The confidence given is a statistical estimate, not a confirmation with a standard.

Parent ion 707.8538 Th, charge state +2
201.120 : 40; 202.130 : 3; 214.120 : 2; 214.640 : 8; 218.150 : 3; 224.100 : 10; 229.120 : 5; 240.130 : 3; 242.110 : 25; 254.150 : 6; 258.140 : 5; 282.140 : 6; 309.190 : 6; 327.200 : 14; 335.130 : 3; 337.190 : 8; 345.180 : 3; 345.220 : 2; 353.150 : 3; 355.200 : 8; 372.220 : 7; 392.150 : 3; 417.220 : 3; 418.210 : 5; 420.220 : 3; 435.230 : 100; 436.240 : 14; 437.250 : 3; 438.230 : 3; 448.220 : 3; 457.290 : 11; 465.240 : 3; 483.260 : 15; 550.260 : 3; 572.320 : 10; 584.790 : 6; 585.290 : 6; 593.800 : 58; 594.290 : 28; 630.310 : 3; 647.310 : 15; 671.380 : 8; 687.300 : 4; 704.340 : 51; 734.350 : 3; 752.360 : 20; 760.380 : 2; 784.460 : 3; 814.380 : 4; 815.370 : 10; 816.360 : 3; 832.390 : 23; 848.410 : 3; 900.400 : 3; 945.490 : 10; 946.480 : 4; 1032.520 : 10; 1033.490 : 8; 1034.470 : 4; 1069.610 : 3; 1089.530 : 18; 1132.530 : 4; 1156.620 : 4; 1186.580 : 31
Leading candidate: EVPGSLQGPDPYR, 0.99
Modifications: none
Intensity explained: 58%
Cleavages seen: 9 of 12
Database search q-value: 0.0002
Cleavage: one end was not made by the enzyme
Order not fixed by the main ion series: E1-V2, P11-R13
Identified fragments: 201.120: a2 | 229.120: b2 | 254.150: internal VPG | 418.210: y3-NH3 | 435.230: y3 | 550.260: y4 | 584.790: y11-H2O++ | 585.290: y11-NH3++ | 593.800: y11++ | 647.310: y5 | 687.300: y6-NH3 | 704.340: y6 | 814.380: y7-H2O | 815.370: y7-NH3 | 832.390: y7 | 848.410: b9-NH3 | 945.490: y8 | 1032.520: y9 | 1089.530: y10 | 1186.580: y11

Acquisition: Source organism: Rattus norvegicus. Digested with trypsin. Mass spectrometer used: Q Exactive HF-X.